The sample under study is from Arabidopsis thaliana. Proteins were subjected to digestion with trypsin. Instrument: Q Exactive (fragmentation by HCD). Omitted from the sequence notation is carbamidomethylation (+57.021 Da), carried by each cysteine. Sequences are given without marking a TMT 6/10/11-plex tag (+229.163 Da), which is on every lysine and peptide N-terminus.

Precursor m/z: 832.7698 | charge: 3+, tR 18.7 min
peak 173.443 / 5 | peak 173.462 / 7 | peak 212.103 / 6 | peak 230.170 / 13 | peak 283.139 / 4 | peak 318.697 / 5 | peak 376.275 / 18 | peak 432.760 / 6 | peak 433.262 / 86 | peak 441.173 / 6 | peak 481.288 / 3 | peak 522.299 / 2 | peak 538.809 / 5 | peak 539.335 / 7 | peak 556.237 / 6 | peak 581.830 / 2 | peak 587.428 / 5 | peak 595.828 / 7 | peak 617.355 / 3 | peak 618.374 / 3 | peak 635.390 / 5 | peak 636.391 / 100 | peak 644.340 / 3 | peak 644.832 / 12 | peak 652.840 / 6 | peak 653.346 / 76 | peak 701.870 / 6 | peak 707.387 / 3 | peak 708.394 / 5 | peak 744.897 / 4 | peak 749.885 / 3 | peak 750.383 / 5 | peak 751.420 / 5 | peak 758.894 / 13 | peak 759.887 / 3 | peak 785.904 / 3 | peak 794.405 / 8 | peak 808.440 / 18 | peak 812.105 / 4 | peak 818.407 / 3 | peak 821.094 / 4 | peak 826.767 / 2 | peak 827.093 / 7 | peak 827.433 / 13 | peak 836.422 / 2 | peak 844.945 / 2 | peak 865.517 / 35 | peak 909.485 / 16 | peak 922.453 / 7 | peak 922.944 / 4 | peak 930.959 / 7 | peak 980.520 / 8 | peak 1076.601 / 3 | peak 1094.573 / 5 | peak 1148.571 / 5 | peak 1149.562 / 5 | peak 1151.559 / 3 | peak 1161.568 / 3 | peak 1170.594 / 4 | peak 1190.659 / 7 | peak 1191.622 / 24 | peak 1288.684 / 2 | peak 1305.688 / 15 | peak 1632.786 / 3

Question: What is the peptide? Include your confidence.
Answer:
1. KYDPNNDPNATGDPYK, probability 0.99

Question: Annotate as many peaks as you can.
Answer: 212.103: int(PN); 230.170: cleaved tag; 283.139: int(PNA); 318.697: y(3)²⁺; 376.275: y(1); 433.262: b(3)²⁺; 441.173: int(DPNN); 538.809: b(5)²⁺; 539.335: y(2); 556.237: int(PNATGD); 587.428: b(1); 595.828: b(6)²⁺; 636.391: y(3); 644.340: b(7)-H2O²⁺; 644.832: b(7)-NH3²⁺; 653.346: b(7)²⁺; 701.870: b(8)²⁺; 749.885: b(9)-H2O²⁺; 750.383: b(9)-NH3²⁺; 751.420: y(4); 758.894: b(9)²⁺; 785.904: b(10)-NH3²⁺; 794.405: b(10)²⁺; 808.440: y(5); 826.767: prec-H2O³⁺; 827.093: prec-NH3³⁺; 827.433: prec-NH3³⁺ iso1; 836.422: b(11)-NH3²⁺; 844.945: b(11)²⁺; 865.517: b(3); 909.485: y(6); 922.453: b(13)-NH3²⁺; 930.959: b(13)²⁺; 980.520: y(7); 1076.601: b(5); 1094.573: y(8); 1190.659: b(6); 1191.622: y(9); 1305.688: b(7)

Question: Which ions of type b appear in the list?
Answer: b1, b3, b5, b6, b7, b8, b9, b10, b11 and b13.